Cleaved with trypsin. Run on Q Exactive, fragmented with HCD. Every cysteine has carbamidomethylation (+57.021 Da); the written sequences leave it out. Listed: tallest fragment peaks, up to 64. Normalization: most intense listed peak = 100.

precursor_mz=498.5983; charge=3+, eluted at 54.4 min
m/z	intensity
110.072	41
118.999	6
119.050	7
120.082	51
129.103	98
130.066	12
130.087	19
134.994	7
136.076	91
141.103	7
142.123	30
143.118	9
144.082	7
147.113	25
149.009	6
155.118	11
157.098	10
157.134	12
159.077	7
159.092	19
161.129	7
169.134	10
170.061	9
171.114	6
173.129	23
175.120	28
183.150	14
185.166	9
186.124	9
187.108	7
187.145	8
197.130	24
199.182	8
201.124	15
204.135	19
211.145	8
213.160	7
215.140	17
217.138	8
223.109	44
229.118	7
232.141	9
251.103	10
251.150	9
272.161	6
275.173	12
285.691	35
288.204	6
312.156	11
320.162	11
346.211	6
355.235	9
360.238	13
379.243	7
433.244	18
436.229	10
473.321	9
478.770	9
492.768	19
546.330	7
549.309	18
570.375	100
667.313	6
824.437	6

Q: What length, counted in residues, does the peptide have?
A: Residue count: 14.

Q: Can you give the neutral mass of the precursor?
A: 1492.773 Da, found by subtracting 1.00728 from the m/z and multiplying the difference by 3.

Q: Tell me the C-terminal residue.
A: K, that is, lysine.

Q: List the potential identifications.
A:
1. YSQHLFTALSAAGK | 99%

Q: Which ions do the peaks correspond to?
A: y1 = 147.11, y2 = 204.14, y3 = 275.17, y4 = 346.21, y5 = 433.24, y6 = 546.33, b2 = 251.10, y1-H2O = 129.10, y1-NH3 = 130.09, y2-H2O = 186.12, y2-NH3 = 187.11, y11-H2O++ = 549.31, a2 = 223.11, int. ALS = 272.16, int. FTA = 320.16, imm H = 110.07, imm F = 120.08, imm Y = 136.08

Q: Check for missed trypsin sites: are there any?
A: No site was missed.

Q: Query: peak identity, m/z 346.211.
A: m/z 346.211 = y4; the last 4 residues (AAGK), charge 1+.